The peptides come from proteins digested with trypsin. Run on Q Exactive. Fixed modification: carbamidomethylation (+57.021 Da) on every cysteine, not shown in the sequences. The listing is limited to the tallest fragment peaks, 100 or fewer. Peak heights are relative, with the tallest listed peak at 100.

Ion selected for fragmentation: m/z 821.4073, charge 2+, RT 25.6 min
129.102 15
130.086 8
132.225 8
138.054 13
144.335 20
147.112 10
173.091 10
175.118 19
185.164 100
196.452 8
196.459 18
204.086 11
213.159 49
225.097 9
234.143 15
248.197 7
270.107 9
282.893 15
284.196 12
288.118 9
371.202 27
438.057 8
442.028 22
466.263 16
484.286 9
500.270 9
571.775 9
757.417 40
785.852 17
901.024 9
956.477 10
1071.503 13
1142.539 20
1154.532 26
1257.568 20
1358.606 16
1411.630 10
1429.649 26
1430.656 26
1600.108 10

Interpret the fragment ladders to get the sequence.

Precursor neutral mass is 1640.800 Da (m/z 821.4073, charge state 2+).

Take water plus a proton (19.018) as the start and read the y series from the C-terminus:
y1 147.112: +128.094 = K
y2 234.143: +87.031 = S
y3 371.202: +137.059 = H
y4 484.286: +113.084 = L/I
y? 956.477: +472.191 = residues left unassigned
y? 1071.503: +115.026 = D
y? 1142.539: +71.036 = A
y? 1257.568: +115.029 = D
y? 1358.606: +101.038 = T
y? 1429.649: +71.043 = A
From the end of the y ladder to the whole peptide (MH+): 212.16 = tentatively L/I + V, order unknown

Take a proton (1.007) as the start and read the b series from the N-terminus:
b2 213.159: +212.152 = tentatively L/I + V, order unknown
b3 284.196: +71.037 = A
b5 500.270: +216.074 = tentatively D + T, or E + S, order unknown

The steps fix <212.152>ATDAD<472.191>LHSK, where a mass stands for residues that they leave open. L stands for leucine or isoleucine, which have the same mass.

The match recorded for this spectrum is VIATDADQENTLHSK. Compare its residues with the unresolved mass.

- VI: calculated 212.152, observed 212.152
- QENT: calculated 472.192, observed 472.191
Its calculated mass is 1640.801 Da, and the precursor gives 1640.800.

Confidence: secure
Fragment matches:
y1-H2O	129.10
y1-NH3	130.09
y1	147.11
internal AT	173.09
a2	185.16
b2	213.16
internal HS	225.10
y2	234.14
internal ATD-H2O	270.11
b3	284.20
internal ATD	288.12
y3	371.20
y4	484.29
b5	500.27
y10(2+)	571.78
y8	956.48
y9	1071.50
y10	1142.54
y11	1257.57
y12	1358.61
y13-H2O	1411.63
y13	1429.65
y13 M+1	1430.66